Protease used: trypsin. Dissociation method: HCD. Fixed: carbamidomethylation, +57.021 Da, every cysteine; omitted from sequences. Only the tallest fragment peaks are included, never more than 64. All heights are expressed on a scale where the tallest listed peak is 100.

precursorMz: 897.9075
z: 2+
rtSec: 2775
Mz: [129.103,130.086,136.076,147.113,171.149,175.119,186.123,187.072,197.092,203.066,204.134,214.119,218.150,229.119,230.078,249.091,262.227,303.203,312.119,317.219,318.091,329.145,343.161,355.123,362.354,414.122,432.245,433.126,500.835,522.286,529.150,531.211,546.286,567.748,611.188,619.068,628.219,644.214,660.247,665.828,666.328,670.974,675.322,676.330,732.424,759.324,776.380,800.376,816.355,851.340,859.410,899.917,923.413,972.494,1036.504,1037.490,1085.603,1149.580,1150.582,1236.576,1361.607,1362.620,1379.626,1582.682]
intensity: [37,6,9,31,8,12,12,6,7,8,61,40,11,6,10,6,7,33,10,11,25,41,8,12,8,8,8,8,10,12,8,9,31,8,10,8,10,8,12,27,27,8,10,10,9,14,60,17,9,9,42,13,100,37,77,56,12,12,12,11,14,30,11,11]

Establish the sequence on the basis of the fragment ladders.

For the precursor at m/z 897.9075 in charge state 2+, the neutral mass is 1793.800 Da.

With water plus a proton (19.018) as the starting point, the y ladder from the C-terminus reads:
y1 147.113: +128.095 = K
y2 204.134: +57.021 = G
y3 303.203: +99.069 = V
y4 432.245: +129.042 = E
y5 546.286: +114.041 = N
y7 776.380: +230.094 = a gap that fits E + T, or M + V (order open)
y8 923.413: +147.033 = M(+15.99)
y9 1036.504: +113.091 = L/I
y10 1149.580: +113.076 = L/I
y12 1379.626: +230.046 = tentatively D + D
The last y ion falls 415.18 short of MH+, which corresponds to an unresolved gap

The b series is read from the N-terminus and starts from a proton (1.007):
b2 214.119: +213.112 = a gap that fits G + R, or N + V (order open)
b3 329.145: +115.026 = D
b5 531.211: +202.066 = a gap that fits A + M, or D + S (order open)
b7 759.324: +228.113 = a gap that fits D + L/I, or E + V, or M + P (order open)

Joining the ladders at b 329.145 and y 1379.626: 87.04 = S
Joining the ladders at b 531.211 and y 1379.626: 115.02 = D
Joining the ladders at b 531.211 and y 1149.580: 115.02 = D

Combined: <gap 213.112>DSDDLLM[+15.9949]<gap 230.094>NEVGK. These steps give only the mass of each gap. Read L as L or I.

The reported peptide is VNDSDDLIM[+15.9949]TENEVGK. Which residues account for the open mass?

VN accounts for the 213.112 gap (calc. 213.111).
TE accounts for the 230.094 gap (calc. 230.090).
Whole peptide: calculated 1793.799 Da, measured 1793.800.

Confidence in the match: 99%
Ion assignments: y1 = 147.113; y2 = 204.134; y3 = 303.203; y4 = 432.245; y5 = 546.286; y7 = 776.380; y8 = 923.413; y9 = 1036.504; y10 = 1149.580; y12 = 1379.626; b2 = 214.119; b3 = 329.145; b5 = 531.211; b7 = 759.324; y1-18 = 129.103; y1-17 = 130.086; y8-64 = 859.410; y9-64 = 972.494; y12-17 = 1362.620; b2-17 = 197.092; b3-17 = 312.119; b6-18 = 628.219; a2 = 186.123; int. DS = 203.066; int. DL = 229.119; int. ND = 230.078; int. M[+15.9949]T = 249.091; int. DSD = 318.091; int. NEV = 343.161; y10 isotope = 1150.582